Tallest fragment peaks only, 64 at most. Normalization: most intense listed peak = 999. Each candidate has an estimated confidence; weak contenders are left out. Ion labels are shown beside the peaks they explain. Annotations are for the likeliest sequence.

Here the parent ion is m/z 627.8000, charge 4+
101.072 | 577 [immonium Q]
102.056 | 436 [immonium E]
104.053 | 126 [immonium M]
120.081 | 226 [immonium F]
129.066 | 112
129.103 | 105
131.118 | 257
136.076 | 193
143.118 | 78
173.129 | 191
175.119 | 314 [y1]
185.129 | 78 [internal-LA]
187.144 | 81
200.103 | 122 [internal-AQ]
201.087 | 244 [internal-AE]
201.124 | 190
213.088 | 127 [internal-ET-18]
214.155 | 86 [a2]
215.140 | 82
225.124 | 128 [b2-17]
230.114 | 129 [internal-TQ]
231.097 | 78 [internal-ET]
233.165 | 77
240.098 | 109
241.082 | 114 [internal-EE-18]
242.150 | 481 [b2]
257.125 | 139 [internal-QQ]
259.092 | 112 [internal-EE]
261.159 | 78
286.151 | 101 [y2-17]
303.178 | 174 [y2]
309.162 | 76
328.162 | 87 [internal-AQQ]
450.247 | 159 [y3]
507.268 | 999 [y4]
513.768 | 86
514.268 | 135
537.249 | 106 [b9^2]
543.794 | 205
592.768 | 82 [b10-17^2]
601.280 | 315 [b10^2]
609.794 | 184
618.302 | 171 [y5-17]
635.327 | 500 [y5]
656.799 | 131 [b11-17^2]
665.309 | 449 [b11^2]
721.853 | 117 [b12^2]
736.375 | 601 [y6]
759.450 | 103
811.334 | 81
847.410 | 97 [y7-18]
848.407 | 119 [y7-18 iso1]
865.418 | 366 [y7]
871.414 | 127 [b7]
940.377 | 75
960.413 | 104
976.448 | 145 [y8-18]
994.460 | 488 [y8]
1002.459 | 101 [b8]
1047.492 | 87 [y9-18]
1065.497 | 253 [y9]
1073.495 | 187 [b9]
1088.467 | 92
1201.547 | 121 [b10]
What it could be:
1. LQEDKEQMAQQLAEETQGFQR at M+1	90%
Molecular formula: C104H167N31O39S | Backbone bonds with an ion: 15 of 20 | Source protein: Plectin (PLEC, Q15149) | Taxon: Homo sapiens | Precursor neutral mass: 2507.171 Da (M+1 peak)

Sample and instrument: In terms of species, the sample is from Homo sapiens. Sample conditions: strain: HMEC; material: cell line. Protease for the digest: trypsin. The fragments were produced by HCD.